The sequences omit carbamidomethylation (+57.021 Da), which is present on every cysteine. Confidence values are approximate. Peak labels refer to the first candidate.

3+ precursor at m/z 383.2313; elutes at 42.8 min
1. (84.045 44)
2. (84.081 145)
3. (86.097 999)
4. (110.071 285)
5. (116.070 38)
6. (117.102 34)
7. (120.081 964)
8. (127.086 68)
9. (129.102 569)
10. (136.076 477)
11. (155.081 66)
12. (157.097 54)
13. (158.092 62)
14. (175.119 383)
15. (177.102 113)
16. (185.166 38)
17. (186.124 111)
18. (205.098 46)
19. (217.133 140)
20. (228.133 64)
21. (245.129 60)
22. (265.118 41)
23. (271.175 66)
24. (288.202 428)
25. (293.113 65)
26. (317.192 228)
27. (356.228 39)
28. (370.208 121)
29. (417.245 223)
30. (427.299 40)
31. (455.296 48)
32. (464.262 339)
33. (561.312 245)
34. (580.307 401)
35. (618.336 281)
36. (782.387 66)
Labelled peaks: 175.12 is y1, 288.20 is y2, 417.25 is y3, 580.31 is y4, 356.23 is b3, 455.30 is b4, 158.09 is y1-17, 271.18 is y2-17, 427.30 is a4, 265.12 is int(YE-28), 293.11 is int(YE), 84.05 is imm(E-18), 84.08 is imm(K-17), 86.10 is imm(L/I), 136.08 is imm(Y)
First choice: LKNVLYEIR (confidence 0.98)
Mods: none
Molecular formula: C53H90N14O14
Precursor mass error: -3.5 ppm
Intensity explained: 47%
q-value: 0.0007
Observed mass: 1146.672 Da
Order not fixed by the main ion series: L1-N3
Apparently also in the isolation window: FGPFAAR/2 at m/z 383.20, with 205.10 is b2, 317.19 is y3, 464.26 is y4, 561.31 is y5, 618.34 is y6

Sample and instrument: This one is from Microbacterium sp. Recorded for this sample: strain: HG3. Protease for the digest: trypsin. The mass spectrometer used for acquisition was Q Exactive HF.